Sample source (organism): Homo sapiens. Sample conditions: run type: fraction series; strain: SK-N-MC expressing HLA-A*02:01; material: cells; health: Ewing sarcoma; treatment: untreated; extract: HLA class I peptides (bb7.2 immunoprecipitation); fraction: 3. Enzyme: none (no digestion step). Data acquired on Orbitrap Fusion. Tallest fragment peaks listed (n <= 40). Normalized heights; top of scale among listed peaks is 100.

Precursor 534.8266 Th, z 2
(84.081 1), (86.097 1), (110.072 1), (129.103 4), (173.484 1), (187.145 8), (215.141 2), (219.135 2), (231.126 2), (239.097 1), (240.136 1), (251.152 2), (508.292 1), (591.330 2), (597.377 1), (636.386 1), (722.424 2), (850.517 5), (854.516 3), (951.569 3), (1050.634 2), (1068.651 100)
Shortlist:
* TLEKHLKTV (98%)
Modified residues: none
Molecular formula: C48H85N13O14
Calculated monoisotopic mass: 1067.6339 Da
Precursor mass error: +4.4 ppm
Share of listed intensity explained: 90%
Cleavages seen: 5 of 8
Assigned peaks:
(84.081 1) (imm. K-NH3), (86.097 1) (imm. L/I), (110.072 1) (imm. H), (129.103 4) (?), (173.484 1) (?), (187.145 8) (a2), (215.141 2) (b2), (219.135 2) (y2), (231.126 2) (?), (239.097 1) (?), (240.136 1) (?), (251.152 2) (?), (508.292 1) (int(LEKH)), (591.330 2) (b5-H2O), (597.377 1) (y5), (636.386 1) (?), (722.424 2) (b6), (850.517 5) (b7), (854.516 3) (y7), (951.569 3) (b8), (1050.634 2) (?), (1068.651 100) (parent)